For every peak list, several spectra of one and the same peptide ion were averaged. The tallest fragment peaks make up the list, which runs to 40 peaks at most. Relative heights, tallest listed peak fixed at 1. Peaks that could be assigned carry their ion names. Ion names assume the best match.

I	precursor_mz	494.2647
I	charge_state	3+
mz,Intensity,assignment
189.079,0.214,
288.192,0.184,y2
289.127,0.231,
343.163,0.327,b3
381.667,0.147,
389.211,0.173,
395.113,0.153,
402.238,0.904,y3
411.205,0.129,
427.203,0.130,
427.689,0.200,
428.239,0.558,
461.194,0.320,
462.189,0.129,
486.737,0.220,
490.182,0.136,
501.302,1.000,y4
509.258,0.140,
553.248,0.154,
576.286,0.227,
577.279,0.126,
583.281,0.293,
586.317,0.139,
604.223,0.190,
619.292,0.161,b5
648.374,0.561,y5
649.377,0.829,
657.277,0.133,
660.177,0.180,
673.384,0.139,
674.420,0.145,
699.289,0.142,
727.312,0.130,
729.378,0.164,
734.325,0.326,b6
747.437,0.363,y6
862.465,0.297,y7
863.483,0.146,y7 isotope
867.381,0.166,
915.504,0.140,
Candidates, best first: {"IDNLYDVFVNIR": 0.99}
Monoisotopic mass: 1479.7722 Da
Intensity explained: 41%
Order not fixed by the main ion series: I1-N3, L4-Y5, I11-R12

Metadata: Sample from Zea mays. MS/MS fragmentation: CID.